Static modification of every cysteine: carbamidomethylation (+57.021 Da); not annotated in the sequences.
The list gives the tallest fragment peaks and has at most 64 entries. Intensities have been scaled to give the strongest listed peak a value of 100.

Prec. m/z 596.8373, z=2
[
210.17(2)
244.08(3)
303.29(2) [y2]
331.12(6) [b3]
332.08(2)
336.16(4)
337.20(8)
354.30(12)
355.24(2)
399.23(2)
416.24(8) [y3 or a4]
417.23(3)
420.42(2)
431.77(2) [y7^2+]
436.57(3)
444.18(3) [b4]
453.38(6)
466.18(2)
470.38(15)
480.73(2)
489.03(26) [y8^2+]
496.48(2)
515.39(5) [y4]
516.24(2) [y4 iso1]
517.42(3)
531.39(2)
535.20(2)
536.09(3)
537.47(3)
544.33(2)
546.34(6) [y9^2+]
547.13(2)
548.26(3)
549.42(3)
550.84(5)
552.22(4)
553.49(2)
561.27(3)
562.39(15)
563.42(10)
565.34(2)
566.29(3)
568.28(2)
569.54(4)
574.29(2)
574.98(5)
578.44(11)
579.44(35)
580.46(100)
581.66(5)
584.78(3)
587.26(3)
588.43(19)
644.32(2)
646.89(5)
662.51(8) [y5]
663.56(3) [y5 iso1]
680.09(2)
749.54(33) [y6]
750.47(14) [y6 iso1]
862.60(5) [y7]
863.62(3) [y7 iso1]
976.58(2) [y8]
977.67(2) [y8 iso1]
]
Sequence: TDNISFVLKR (confident)
Chemical formula: C53H89N15O16 | Theoretical neutral mass: 1191.6612 Da | Intensity explained: 28% | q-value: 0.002 | Source protein: Tyrosine-protein kinase JAK1 (Jak1, P52332) | Residues: 532-541 | Order not fixed by the main ion series: V7-L8, K9-R10

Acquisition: Sample origin: Mus musculus. Sample conditions: strain: Neuro2A; material: cells; extract: anti-FLAG immunoprecipitate. Enzymatic digestion was performed using trypsin. What were the spectra measured on? LTQ Orbitrap. Expect fragment mass errors of up to 0.5 m/z.